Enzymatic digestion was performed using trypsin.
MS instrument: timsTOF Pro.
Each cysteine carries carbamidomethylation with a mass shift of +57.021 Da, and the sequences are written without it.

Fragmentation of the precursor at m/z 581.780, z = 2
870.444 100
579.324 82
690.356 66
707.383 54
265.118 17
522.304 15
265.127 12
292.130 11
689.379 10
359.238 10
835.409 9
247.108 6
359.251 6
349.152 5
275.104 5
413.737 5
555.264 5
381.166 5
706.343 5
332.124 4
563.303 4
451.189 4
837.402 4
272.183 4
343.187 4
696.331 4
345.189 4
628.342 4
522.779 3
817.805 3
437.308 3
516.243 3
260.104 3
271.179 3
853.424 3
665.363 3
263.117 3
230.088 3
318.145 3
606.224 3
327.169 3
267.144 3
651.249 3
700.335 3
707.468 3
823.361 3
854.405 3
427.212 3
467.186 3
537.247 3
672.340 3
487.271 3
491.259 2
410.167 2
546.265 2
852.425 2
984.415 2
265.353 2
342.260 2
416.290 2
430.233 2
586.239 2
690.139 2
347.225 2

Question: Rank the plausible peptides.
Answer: EYYQGYAIR (almost certain)

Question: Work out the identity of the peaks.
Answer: a2 (265.118) | y2-NH3 (271.179) | b2-H2O (275.104) | int YQ (292.130) | int YQG (349.152) | y3 (359.238) | y7-NH3 2+ (427.212) | y4 (522.304) | y5 (579.324) | y6-NH3 (690.356) | y6 (707.383) | y7-NH3 (853.424) | y7 (870.444)

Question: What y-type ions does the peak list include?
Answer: y3, y4, y5, y6 and y7.